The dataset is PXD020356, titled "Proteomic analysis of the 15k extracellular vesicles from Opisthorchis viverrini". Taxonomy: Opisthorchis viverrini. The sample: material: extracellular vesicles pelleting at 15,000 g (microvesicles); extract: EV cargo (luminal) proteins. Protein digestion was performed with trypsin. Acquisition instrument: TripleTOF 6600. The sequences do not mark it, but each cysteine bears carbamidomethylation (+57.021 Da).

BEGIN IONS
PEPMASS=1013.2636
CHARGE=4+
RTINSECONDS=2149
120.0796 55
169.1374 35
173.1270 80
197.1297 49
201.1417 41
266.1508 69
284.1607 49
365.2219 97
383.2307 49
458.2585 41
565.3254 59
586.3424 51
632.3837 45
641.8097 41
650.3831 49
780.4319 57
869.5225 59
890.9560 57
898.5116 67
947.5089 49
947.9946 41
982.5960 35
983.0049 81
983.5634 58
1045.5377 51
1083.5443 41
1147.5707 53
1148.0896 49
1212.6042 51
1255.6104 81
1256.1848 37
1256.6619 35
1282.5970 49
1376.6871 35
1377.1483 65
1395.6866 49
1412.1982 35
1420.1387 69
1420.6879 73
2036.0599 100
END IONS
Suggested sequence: TVPVSVPGITFLSGGQSEEEAAINLSAINCVEGHKPWR
Estimated confidence: 90%
Modifications: only the fixed ones; Monoisotopic mass: 4049.0317 Da; Error: -1.6 ppm; Cleavages seen: 11 of 37
Explained peaks:
120.0796 → Imm-F
173.1270 → a2
197.1297 → internal-VP
266.1508 → internal-PVS-H2O
284.1607 → internal-PVS
383.2307 → internal-VPVS
458.2585 → y3
565.3254 → b6-H2O
586.3424 → y4
641.8097 → y10++
780.4319 → y6
890.9560 → y15++
947.5089 → y16++
983.0049 → y17++
1147.5707 → y20++
1255.6104 → y22++
1282.5970 → y10
1395.6866 → y11
2036.0599 → y18